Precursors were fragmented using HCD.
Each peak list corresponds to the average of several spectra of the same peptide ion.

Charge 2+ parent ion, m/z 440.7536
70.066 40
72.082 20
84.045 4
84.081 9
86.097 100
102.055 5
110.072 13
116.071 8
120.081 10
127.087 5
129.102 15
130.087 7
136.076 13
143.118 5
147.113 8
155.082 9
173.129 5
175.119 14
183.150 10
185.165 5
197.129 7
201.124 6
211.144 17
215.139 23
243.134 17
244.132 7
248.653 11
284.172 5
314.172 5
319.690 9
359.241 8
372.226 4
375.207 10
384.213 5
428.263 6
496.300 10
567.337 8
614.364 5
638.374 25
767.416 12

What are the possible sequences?
* IEAAHALR | 99%

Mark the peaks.
175.119 is y1, 359.241 is y3, 496.300 is y4, 248.653 is y4++, 567.337 is y5, 284.172 is y5++, 638.374 is y6, 319.690 is y6++, 767.416 is y7, 384.213 is y7++, 243.134 is b2, 314.172 is b3, 375.207 is y7-H2O++, 215.139 is a2, 84.045 is immonium E-H2O, 86.097 is immonium L/I, 102.055 is immonium E, 110.072 is immonium H

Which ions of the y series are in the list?
y1, y3, y4, y5, y6 and y7.